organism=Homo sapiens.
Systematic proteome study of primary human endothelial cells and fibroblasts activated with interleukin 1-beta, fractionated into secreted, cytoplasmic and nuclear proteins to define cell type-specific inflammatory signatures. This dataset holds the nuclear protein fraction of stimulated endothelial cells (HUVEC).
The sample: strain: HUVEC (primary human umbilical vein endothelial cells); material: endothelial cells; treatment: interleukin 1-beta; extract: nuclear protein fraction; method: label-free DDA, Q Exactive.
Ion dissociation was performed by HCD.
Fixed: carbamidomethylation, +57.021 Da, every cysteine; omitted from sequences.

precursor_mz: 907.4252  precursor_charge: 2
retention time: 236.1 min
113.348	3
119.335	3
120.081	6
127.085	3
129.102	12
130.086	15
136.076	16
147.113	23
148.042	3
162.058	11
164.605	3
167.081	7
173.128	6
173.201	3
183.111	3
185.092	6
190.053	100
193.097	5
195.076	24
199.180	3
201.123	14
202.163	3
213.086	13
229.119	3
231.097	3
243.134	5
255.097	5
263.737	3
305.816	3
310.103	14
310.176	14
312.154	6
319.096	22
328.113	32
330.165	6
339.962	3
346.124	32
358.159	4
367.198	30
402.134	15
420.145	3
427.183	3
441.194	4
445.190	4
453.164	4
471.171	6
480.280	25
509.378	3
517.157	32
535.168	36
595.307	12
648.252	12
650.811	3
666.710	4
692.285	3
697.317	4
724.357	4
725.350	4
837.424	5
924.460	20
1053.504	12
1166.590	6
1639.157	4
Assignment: (ac)-M(ox)ETDILESLEDLGYK (firm)
Modifications: acetylation on the N-terminus and oxidation on M1; Molecular formula: C78H124N16O31S; Bonds covered: 14 of 14; Protein match: Protein FAM98A (FAM98A, Q8NCA5); Protein positions: 6-20; Taxon: Homo sapiens; Observed mass: 1812.836 Da; Order not shown by the fragments: none
Peaks accounted for: 147.113 is y1+; 310.176 is y2+; 367.198 is y3+; 480.280 is y4+; 595.307 is y5+; 724.357 is y6+; 837.424 is y7+; 924.460 is y8+; 1053.504 is y9+; 1166.590 is y10+; 190.053 is b1+; 319.096 is b2+; 420.145 is b3+; 535.168 is b4+; 648.252 is b5+; 129.102 is y1-H2O+; 130.086 is y1-NH3+; 255.097 is b2-CH4SO+; 402.134 is b3-H2O+; 471.171 is b4-CH4SO+; 517.157 is b4-H2O+; 162.058 is a1+; 173.128 is SL-CO internal; 183.111 is SL-H2O internal; 201.123 is SL internal; 213.086 is ET-H2O internal; 229.119 is DI internal; 231.097 is ET internal; 243.134 is LE internal; 312.154 is TDI-H2O internal; 328.113 is ETD-H2O internal; 330.165 is TDI internal; 346.124 is ETD internal; 358.159 is LED internal; 445.190 is SLED internal; 136.076 is Imm-Y